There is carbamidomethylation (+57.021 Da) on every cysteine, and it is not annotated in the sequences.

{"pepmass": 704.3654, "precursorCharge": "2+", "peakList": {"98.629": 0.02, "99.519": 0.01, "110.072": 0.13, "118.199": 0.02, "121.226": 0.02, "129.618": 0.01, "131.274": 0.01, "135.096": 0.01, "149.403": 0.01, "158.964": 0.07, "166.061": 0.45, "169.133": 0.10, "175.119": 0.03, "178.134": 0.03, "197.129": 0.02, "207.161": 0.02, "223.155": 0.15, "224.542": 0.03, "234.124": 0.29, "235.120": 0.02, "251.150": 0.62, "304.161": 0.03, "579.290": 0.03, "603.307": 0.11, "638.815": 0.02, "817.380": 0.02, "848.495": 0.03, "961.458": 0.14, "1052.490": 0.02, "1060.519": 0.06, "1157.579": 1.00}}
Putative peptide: IHPVGSVDAVEER
How sure: firm, 99%
Modifications: none
Calculated mass: 1406.7154 Da
Intensity explained: 70%
Species: Verticillium dahliae
Identified fragments: 110.072 = imm H | 169.133 = internal-PV-CO | 175.119 = y1 | 197.129 = internal-PV | 223.155 = a2 | 235.120 = internal-HP | 251.150 = b2 | 304.161 = y2 | 579.290 = y11²⁺ | 603.307 = y5 | 638.815 = y12-H2O²⁺ | 961.458 = y9 | 1060.519 = y10 | 1157.579 = y11

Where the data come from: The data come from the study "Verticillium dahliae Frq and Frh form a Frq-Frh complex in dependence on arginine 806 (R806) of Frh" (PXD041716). The biological material was derived from Verticillium dahliae JR2. Sample conditions: strain: JR2; material: mycelium; medium: simulated xylem medium; time: 2 days; extract: GFP pull-down eluate. For digestion, trypsin was used. Analysis was carried out on Q Exactive HF. Multiply charged fragments may be listed at their singly charged m/z, since the data were charge-deconvoluted.